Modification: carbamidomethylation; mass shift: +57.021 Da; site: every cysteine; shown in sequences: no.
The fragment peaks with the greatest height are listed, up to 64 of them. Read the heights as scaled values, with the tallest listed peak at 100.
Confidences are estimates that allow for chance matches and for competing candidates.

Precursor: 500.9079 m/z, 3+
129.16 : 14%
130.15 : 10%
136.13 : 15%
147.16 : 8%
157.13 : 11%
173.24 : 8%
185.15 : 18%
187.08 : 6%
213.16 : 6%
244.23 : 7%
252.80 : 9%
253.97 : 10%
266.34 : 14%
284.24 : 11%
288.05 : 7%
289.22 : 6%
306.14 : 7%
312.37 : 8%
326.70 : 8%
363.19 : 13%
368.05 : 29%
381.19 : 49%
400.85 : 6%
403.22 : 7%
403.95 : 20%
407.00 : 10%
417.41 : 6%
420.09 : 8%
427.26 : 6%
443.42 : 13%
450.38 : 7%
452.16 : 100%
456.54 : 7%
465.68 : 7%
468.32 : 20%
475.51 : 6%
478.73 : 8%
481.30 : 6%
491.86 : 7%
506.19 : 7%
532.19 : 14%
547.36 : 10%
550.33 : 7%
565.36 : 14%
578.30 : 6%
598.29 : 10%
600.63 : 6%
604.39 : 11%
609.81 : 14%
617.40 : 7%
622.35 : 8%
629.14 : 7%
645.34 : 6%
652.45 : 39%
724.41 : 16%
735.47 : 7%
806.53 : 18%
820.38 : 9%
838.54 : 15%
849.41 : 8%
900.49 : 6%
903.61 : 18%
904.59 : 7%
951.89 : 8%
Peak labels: 147.16 = y_1 +K; 284.24 = y_2 +H; 381.19 = y_3 +P; 452.16 = y_4 +A; 652.45 = y_6 +SL; 326.70 = y_6++; 838.54 = y_8 +GE; 185.15 = b_2 +SP; 550.33 = b_5 +S[+79.9663]PT; 849.41 = b_8 +LGE; 129.16 = y_1-H2O; 363.19 = y_3-H2O; 547.36 = y_5-H2O; 532.19 = b_5-H2O; 645.34 = b_6-H2O; 622.35 = b_7-H3PO4; 629.14 = b_13-H3PO4++; 157.13 = a_2; 565.36 = y_5 or b_6-H3PO4; 468.32 = parent-H3PO4+++
Peptide call: SPS[+79.9663]PTLGESLAPHK (prob. 0.95)
Mods: phosphorylation on S3; Molecular formula: C62H102N17O24P; Error: -0.2 ppm; Share of listed intensity explained: 48%; Bonds covered: 8 of 13; Source protein: Pleckstrin homology-like domain family B member 1 (PHLDB1, Q86UU1); Organism: Homo sapiens; Precursor neutral mass: 1499.702 Da; Order taken from the database: S1-P2, S3-T5, G7-E8, S9-L10

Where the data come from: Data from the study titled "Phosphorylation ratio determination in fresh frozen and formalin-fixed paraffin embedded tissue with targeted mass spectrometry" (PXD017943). Sample origin: Homo sapiens. The sample: material: fresh frozen brain tissue; clinical group: glioblastoma multiforme. Spectra from Orbitrap Fusion Lumos. Fragment m/z values are accurate only to about 0.5.